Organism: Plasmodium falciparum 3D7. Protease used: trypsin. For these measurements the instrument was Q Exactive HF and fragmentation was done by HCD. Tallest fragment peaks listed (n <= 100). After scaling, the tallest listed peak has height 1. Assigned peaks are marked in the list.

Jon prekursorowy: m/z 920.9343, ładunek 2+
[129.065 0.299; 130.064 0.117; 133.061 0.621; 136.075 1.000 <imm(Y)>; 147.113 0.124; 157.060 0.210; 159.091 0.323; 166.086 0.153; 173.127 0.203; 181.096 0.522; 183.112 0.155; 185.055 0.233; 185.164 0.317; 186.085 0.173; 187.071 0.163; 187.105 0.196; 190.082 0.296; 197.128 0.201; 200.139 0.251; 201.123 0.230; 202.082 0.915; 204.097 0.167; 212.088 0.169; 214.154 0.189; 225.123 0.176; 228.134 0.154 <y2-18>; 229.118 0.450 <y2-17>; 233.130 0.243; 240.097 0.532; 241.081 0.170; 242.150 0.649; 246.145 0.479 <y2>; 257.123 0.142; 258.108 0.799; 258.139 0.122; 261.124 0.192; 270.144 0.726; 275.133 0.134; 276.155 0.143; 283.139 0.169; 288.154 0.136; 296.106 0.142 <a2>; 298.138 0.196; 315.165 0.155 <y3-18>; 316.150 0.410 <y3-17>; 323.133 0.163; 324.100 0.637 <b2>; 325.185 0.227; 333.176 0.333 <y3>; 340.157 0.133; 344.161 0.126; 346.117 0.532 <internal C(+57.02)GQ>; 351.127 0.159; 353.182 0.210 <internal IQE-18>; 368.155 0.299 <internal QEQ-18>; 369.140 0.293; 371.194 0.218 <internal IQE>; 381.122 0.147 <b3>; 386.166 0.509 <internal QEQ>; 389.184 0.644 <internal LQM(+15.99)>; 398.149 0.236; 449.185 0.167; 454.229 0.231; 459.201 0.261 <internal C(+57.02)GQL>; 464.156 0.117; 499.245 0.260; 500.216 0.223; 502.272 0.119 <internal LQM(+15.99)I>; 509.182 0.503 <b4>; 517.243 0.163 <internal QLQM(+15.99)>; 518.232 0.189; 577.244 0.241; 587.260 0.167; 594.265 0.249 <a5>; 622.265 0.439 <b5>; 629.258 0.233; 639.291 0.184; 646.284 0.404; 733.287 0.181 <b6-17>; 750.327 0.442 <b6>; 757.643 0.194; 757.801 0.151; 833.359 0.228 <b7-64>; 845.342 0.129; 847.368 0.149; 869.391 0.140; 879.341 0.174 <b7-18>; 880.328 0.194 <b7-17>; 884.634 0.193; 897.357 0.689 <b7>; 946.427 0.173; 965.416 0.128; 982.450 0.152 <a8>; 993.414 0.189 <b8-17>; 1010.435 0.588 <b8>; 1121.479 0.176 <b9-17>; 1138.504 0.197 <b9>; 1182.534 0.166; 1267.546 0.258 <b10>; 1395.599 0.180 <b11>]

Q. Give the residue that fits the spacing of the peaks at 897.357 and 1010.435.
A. The distance between the peaks is 113.078, which fits the residue mass of leucine or isoleucine (L/I), 113.084.

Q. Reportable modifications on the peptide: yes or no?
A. Yes. Modification(s): carbamidomethylation on C2 and oxidation on M7.

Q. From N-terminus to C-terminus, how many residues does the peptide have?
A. Length: 15 residues.

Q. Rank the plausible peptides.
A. YC(+57.02)GQLQM(+15.99)IQEQISNL
Chance of being right: 99%

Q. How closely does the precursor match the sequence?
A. Taking 920.9320 as the calculated m/z, the error equals +2.5 ppm.

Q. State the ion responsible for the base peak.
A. The ion imm(Y) gives the peak at m/z 136.075; it corresponds to the immonium ion of tyrosine.

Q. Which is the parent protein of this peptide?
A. Keratin, type I cytoskeletal 9 (KRT9, P35527, Homo sapiens), residues 405 to 419.

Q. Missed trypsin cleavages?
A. No missed sites.